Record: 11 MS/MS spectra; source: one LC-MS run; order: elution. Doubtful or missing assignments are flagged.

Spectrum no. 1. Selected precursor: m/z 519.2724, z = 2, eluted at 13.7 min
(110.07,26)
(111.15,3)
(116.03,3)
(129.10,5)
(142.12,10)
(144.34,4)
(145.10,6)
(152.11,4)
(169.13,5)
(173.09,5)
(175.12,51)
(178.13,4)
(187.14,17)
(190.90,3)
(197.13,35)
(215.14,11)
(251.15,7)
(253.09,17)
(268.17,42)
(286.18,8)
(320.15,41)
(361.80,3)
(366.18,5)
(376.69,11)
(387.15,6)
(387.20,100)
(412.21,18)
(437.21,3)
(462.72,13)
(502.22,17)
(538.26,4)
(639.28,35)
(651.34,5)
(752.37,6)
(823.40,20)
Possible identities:
#1 LTALHDPDR - medium
Labelled peaks: 110.07 is imm. H, 145.10 is internal TA-CO, 173.09 is internal TA, 175.12 is y1, 187.14 is a2, 197.13 is b2-H2O, 215.14 is b2, 251.15 is internal LH, 253.09 is internal HD, 268.17 is b3-H2O, 286.18 is b3, 320.15 is y5++, 366.18 is internal LHD, 376.69 is y6++, 387.20 is y3, 412.21 is y7++, 437.21 is internal ALHD, 502.22 is y4, 639.28 is y5, 752.37 is y6, 823.40 is y7

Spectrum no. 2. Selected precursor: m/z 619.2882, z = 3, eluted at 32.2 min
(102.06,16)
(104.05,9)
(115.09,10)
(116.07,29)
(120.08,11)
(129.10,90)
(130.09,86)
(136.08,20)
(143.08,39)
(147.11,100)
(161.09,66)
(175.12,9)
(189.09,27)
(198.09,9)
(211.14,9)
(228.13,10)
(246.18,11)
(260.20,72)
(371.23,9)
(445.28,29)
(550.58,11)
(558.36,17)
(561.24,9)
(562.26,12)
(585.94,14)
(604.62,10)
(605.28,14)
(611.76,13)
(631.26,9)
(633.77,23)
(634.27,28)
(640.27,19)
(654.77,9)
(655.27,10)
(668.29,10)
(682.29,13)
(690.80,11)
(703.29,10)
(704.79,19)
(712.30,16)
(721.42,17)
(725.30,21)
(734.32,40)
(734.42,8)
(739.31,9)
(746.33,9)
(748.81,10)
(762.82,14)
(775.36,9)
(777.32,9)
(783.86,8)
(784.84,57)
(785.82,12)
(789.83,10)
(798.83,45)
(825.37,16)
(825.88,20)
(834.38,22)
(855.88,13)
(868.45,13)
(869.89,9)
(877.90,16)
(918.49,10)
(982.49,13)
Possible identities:
#1 TSTGNFLHVGVDSNELK plus a calcium ion in place of two protons (+37.947 Da), site not determined - low
Labelled peaks: 102.06 is imm. E, 120.08 is imm. F, 129.10 is y1-H2O, 130.09 is y1-NH3, 147.11 is y1, 161.09 is a2, 189.09 is b2, 260.20 is y2, 371.23 is y3-H2O, 633.77 is b12++, 634.27 is b12++ 13C, 668.29 is b13-H2O++, 725.30 is b14-H2O++, 734.32 is b14++, 775.36 is y14-NH3++, 783.86 is y14++, 789.83 is b15-H2O++, 798.83 is b15++, 825.37 is y15-H2O++, 825.88 is y15-NH3++, 834.38 is y15++, 877.90 is y16++

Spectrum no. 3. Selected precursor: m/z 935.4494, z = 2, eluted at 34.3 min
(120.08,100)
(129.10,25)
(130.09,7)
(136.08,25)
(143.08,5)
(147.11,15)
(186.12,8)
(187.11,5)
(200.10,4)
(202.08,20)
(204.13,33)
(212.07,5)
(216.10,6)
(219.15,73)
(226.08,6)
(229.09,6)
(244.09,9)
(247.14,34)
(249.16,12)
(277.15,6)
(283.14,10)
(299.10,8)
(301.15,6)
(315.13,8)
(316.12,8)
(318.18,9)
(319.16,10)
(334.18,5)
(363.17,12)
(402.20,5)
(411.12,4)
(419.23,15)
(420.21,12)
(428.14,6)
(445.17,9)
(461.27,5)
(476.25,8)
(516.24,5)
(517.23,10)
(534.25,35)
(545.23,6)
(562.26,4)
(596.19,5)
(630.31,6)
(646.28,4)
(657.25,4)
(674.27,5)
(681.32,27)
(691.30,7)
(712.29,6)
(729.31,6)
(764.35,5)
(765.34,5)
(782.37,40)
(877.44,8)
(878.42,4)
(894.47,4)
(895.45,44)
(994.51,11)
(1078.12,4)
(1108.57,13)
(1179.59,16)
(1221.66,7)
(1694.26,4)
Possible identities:
#1 FVSNNEANVLTFNTN[+0.9840]GK - medium
#2 FVSNNEANVLTFN[+0.9840]TNGK - very low
Same sequence; the site is what is uncertain.
Labelled peaks, assuming the first: 120.08 is imm. F, 129.10 is y1-H2O, 130.09 is y1-NH3, 147.11 is y1, 186.12 is y2-H2O, 187.11 is y2-NH3, 202.08 is internal SN, 204.13 is y2, 216.10 is internal NT, 219.15 is a2, 226.08 is internal NE-H2O, 229.09 is internal NN, 244.09 is internal NE, 247.14 is b2, 301.15 is y3-H2O, 315.13 is internal NEA, 316.12 is internal SNN, 319.16 is y3, 334.18 is b3, 363.17 is internal TFN, 402.20 is y4-H2O, 420.21 is y4, 445.17 is internal SNNE, 476.25 is internal LTFN, 516.24 is y5-H2O, 517.23 is y5-NH3, 534.25 is y5, 545.23 is b5-NH3, 562.26 is b5, 674.27 is b6-NH3, 681.32 is y6, 691.30 is b6, 765.34 is y7-NH3, 782.37 is y7, 877.44 is y8-H2O, 878.42 is y8-NH3, 895.45 is y8, 994.51 is y9, 1108.57 is y10, 1179.59 is y11

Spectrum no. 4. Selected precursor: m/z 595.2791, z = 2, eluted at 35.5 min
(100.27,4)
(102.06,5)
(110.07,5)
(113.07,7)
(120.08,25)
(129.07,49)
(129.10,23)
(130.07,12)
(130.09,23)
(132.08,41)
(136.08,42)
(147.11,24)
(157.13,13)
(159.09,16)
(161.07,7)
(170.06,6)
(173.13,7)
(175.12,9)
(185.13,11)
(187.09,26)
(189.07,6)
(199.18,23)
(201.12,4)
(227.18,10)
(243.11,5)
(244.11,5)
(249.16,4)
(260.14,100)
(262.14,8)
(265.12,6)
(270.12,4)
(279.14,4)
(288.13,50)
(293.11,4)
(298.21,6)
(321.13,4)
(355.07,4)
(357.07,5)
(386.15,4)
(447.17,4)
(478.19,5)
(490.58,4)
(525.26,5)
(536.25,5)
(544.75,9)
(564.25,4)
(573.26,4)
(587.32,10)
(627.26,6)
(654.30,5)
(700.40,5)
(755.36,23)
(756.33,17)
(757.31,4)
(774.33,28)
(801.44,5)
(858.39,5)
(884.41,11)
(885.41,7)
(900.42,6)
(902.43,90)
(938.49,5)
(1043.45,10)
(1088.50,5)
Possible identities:
#1 TWFTEQLDK with a sodium ion in place of a proton (+21.982 Da); the site is not settled - fairly high
Labelled peaks: 102.06 is imm. E, 120.08 is imm. F, 129.10 is y1-H2O, 130.09 is y1-NH3, 147.11 is y1, 159.09 is imm. W, 260.14 is a2, 270.12 is b2-H2O, 288.13 is b2, 525.26 is y4, 536.25 is b4, 544.75 is y8++, 654.30 is y5, 755.36 is y6, 884.41 is y7-H2O, 885.41 is y7-NH3, 902.43 is y7, 1043.45 is b8, 1088.50 is y8

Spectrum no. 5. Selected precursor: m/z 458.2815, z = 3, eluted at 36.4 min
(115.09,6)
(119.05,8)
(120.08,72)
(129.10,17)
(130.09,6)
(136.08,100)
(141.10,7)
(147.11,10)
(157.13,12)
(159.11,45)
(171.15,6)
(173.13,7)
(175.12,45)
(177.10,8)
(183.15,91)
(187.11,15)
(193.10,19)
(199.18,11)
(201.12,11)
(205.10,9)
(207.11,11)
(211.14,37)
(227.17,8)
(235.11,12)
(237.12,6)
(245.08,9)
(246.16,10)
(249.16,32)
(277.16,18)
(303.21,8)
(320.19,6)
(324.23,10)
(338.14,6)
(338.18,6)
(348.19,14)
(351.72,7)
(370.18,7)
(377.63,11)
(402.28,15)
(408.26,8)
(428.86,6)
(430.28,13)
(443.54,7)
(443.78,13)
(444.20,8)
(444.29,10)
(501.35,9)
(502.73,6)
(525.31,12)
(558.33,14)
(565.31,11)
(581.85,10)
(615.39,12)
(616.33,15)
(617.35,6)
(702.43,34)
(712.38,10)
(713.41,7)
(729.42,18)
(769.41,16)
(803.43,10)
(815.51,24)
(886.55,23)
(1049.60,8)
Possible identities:
#1 PILYALSNVVKR - high
Labelled peaks: 136.08 is imm. Y, 173.13 is internal LS-CO, 175.12 is y1, 183.15 is a2, 199.18 is internal IL-CO, 201.12 is internal LS, 207.11 is internal YA-CO, 211.14 is b2, 227.17 is internal IL, 235.11 is internal YA, 249.16 is internal LY-CO, 277.16 is internal LY, 303.21 is y2, 324.23 is b3, 348.19 is internal LYA, 351.72 is y6++, 402.28 is y3, 408.26 is y7++, 443.78 is y8++, 501.35 is y4, 525.31 is y9++, 558.33 is b5, 581.85 is y10++, 615.39 is y5, 702.43 is y6, 815.51 is y7, 886.55 is y8, 1049.60 is y9

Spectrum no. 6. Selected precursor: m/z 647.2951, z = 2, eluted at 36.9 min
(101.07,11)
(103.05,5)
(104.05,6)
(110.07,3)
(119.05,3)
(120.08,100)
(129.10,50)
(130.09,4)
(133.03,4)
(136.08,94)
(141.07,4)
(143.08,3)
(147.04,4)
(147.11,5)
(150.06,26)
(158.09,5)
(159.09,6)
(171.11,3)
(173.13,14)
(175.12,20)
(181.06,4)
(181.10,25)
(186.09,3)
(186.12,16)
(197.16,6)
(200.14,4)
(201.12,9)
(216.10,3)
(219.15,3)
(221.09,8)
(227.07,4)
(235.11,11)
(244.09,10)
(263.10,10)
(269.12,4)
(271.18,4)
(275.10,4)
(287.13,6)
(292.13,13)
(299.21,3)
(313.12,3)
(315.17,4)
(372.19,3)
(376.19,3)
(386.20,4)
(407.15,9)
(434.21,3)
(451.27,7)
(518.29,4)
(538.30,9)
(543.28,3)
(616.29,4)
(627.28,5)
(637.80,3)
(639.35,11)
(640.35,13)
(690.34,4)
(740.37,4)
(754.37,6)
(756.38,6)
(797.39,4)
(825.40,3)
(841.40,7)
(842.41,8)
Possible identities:
#1 YQDFLGKEYM - medium
Labelled peaks: 101.07 is imm. Q, 104.05 is imm. M, 120.08 is imm. F, 136.08 is imm. Y, 150.06 is y1, 171.11 is internal LG, 186.12 is internal GK, 216.10 is internal QD-CO, 235.11 is internal DF-CO, 244.09 is internal QD, 263.10 is internal DF, 275.10 is b2-NH3, 292.13 is b2, 299.21 is internal LGK, 313.12 is y2, 315.17 is internal GKE, 376.19 is internal DFL, 407.15 is b3, 627.28 is y5, 740.37 is y6

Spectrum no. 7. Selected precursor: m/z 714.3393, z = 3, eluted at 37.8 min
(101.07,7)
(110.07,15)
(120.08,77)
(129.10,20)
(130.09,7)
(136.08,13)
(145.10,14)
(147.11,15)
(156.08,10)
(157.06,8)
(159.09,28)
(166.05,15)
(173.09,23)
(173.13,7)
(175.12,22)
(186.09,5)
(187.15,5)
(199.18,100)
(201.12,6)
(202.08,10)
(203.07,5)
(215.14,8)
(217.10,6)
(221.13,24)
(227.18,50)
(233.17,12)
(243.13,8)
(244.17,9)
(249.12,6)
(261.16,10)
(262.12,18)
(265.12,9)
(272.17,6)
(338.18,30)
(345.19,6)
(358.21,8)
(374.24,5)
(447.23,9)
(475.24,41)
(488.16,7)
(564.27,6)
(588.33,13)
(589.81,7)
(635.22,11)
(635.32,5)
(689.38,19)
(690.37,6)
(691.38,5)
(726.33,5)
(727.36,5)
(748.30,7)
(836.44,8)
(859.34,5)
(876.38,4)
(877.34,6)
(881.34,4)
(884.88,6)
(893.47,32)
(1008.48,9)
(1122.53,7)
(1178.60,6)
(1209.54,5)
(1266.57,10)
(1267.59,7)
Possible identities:
#1 ILFNSDGQGSNN[+0.9840]GFTIHYR - high
Labelled peaks: 101.07 is imm. Q, 110.07 is imm. H, 120.08 is imm. F, 136.08 is imm. Y, 175.12 is y1, 186.09 is internal GQ, 187.15 is internal TI-CO, 199.18 is a2, 202.08 is internal NS, 203.07 is internal SD, 215.14 is internal TI, 221.13 is internal FT-CO, 227.18 is b2, 233.17 is internal LF-CO, 249.12 is internal FT, 261.16 is internal LF, 262.12 is internal FN, 338.18 is y2, 345.19 is y5++, 374.24 is b3, 447.23 is y7++, 475.24 is y3, 588.33 is y4, 689.38 is y5, 726.33 is y13++, 836.44 is y6, 893.47 is y7, 1008.48 is y8, 1122.53 is y9, 1266.57 is y11

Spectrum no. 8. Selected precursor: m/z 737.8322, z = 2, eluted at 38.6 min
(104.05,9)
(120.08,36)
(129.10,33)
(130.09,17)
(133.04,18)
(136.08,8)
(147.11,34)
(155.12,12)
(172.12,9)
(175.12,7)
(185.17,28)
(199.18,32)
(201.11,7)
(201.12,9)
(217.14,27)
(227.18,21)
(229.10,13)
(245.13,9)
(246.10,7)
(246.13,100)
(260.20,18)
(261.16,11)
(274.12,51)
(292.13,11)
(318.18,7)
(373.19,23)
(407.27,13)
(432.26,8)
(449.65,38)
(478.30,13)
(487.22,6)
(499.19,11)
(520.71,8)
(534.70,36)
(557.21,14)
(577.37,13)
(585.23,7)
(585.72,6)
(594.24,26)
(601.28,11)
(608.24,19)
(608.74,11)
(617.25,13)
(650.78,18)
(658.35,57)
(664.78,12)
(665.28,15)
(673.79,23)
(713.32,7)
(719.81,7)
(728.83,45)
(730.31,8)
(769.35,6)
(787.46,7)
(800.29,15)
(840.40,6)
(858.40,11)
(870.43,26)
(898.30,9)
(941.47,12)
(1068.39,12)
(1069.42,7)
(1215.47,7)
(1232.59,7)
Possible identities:
#1 C[+57.0215]LVEDAGDVAFIK with a calcium ion in place of two protons (+37.947 Da) (unlocalised) - fairly high
Labelled peaks: 120.08 is imm. F, 129.10 is y1-H2O, 130.09 is y1-NH3, 133.04 is a1, 147.11 is y1, 246.13 is a2, 260.20 is y2, 274.12 is b2, 318.18 is internal VAF, 373.19 is b3, 407.27 is y3, 478.30 is y4, 487.22 is y9++, 577.37 is y5, 601.28 is y11++, 713.32 is y6-NH3, 728.83 is parent-H2O++, 769.35 is y7-H2O, 840.40 is y8-H2O, 858.40 is y8, 898.30 is b8, 1068.39 is b10, 1215.47 is b11

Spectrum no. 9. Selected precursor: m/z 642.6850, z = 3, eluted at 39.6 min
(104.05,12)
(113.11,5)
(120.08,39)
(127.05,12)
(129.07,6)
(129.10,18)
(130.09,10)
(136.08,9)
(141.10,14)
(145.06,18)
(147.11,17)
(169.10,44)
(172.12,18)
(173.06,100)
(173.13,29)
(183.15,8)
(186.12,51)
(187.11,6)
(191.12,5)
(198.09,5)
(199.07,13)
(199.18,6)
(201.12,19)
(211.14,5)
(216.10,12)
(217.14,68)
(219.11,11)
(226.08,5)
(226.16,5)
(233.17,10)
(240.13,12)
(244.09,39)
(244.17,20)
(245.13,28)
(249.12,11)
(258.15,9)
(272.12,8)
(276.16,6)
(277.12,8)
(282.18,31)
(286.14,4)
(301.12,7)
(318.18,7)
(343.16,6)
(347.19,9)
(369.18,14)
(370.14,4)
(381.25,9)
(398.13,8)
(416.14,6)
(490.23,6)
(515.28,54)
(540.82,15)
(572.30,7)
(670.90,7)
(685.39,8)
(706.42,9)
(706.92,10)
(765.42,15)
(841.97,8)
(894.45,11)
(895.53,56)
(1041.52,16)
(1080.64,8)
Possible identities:
#1 DGAGDVAFIK[+57.0215]PLAVPAAEK - fairly high
Labelled peaks: 120.08 is imm. F, 129.07 is internal GA, 129.10 is y1-H2O, 130.09 is y1-NH3, 141.10 is internal PA-CO, 145.06 is a2, 147.11 is y1, 169.10 is internal PA, 173.06 is b2, 183.15 is internal PL-CO, 191.12 is internal AF-CO, 211.14 is internal PL, 216.10 is a3, 219.11 is internal AF, 226.08 is b3-H2O, 240.13 is internal PAA, 244.09 is b3, 258.15 is y5++, 272.12 is internal GDV, 276.16 is y2, 282.18 is internal PLA, 286.14 is internal DVA, 301.12 is b4, 318.18 is internal VAF, 343.16 is internal AGDV, 347.19 is y3, 369.18 is internal PAAE, 381.25 is internal PLAV, 398.13 is b5-H2O, 416.14 is b5, 515.28 is y5, 540.82 is y10++, 670.90 is y12++, 685.39 is y7, 706.42 is y13++, 706.92 is y13++ 13C, 841.97 is y16++, 895.53 is y9, 1080.64 is y10

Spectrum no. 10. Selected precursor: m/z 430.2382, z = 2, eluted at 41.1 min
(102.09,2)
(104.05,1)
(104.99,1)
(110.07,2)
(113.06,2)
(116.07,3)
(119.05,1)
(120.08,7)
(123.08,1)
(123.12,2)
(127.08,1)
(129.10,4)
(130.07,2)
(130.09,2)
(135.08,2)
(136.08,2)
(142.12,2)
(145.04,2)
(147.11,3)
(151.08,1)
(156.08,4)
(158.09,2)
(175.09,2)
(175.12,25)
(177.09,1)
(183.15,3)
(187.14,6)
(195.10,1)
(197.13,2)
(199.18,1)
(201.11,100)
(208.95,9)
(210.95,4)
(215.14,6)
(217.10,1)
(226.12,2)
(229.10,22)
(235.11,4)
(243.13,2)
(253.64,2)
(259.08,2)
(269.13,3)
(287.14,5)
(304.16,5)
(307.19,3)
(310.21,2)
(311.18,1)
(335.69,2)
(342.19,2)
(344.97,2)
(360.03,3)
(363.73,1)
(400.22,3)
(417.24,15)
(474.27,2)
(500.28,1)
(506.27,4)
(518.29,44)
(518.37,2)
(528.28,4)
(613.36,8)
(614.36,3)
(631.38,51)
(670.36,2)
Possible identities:
#1 PMLTNGVK - fairly high
Labelled peaks: 104.05 is imm. M, 129.10 is y1-H2O, 130.09 is y1-NH3, 147.11 is y1, 187.14 is internal LT-CO, 197.13 is internal LT-H2O, 201.11 is a2, 215.14 is internal LT, 229.10 is b2, 307.19 is y6-H2O++, 342.19 is b3, 400.22 is y4-NH3, 417.24 is y4, 500.28 is y5-H2O, 518.29 is y5, 613.36 is y6-H2O, 631.38 is y6

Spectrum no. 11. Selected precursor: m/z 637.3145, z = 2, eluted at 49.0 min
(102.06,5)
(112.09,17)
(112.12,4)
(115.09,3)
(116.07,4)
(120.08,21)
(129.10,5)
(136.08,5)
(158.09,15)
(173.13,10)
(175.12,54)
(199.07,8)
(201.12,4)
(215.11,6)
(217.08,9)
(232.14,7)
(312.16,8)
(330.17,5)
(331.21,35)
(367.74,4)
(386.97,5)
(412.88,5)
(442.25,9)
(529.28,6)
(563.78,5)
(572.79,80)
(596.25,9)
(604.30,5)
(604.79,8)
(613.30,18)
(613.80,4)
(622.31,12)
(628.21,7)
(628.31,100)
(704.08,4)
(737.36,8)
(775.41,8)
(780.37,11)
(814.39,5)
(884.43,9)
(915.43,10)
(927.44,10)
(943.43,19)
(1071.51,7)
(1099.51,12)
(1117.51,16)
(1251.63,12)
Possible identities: no peptide assigned

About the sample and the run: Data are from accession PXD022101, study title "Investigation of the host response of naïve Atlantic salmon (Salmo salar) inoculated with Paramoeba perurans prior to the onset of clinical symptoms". The sample is from Salmo salar. Experimental condition: material: blood serum. Enzymatic digestion was performed using trypsin. Data were collected with HCD fragmentation on Q Exactive.